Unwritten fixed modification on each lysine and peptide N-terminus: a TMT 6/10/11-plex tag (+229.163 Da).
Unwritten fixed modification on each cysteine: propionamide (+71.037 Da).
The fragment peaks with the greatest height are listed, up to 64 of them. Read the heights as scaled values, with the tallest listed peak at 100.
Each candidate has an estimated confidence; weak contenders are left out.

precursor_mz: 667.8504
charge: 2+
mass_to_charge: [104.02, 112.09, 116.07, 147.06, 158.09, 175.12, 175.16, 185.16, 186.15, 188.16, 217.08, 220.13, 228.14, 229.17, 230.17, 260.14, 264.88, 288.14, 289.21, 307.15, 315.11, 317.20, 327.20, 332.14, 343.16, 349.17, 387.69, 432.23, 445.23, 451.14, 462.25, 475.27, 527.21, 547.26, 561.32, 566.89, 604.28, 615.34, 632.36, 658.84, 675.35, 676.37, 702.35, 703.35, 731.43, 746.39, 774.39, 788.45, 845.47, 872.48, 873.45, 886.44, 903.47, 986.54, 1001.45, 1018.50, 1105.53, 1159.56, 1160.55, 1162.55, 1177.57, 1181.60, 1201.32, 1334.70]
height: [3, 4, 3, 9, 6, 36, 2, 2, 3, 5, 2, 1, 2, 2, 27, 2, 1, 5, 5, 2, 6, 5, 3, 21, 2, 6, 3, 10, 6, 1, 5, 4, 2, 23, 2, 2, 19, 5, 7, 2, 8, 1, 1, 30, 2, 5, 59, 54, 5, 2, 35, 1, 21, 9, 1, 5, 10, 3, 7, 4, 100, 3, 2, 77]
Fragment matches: 112.09 -> imm(R-NH3) | 158.09 -> y1-NH3 | 175.12 -> y1 | 228.14 -> int GVA | 230.17 -> cleaved tag | 260.14 -> int IC-CO | 288.14 -> int IC | 289.21 -> a1 | 317.20 -> b1 | 327.20 -> int GVAV | 332.14 -> y2-NH3 | 343.16 -> int DGVA | 349.17 -> y2 | 432.23 -> b2 | 445.23 -> y3-NH3 | 462.25 -> y3 | 547.26 -> b3 | 561.32 -> y4 | 604.28 -> b4 | 615.34 -> y5-NH3 | 632.36 -> y5 | 658.84 -> parent-H2O(2+) | 675.35 -> a5 | 703.35 -> b5 | 731.43 -> y6 | 746.39 -> a6 | 774.39 -> b6 | 788.45 -> y7 | 873.45 -> b7 | 886.44 -> y8-NH3 | 903.47 -> y8 | 986.54 -> b8 | 1018.50 -> y9 | 1334.70 -> parent
Interpretation: SDDGVAVICR, secure
Formula: C52[13C]4H96N15[15N]O19S
Monoisotopic mass: 1333.6863 Da
Precursor mass error: -0.0 ppm
Cleavages seen: 9 of 9
Protein: Cell adhesion molecule 2 (Cadm2, Q8BLQ9)
Taxon: Mus musculus
Residues whose order the peaks leave open: none

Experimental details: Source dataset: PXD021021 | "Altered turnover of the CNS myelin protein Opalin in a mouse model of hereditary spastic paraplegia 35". The sample analysed here came from Mus musculus. The sample: material: brain myelin; mixed conditions: wild type and FA2H knockout at 6, 13 and 17 months. Protein cleavage by trypsin. MS used: LTQ Orbitrap Velos. Peaks come from MaxQuant's processed lists, in which most multiply charged fragments are given as 1+.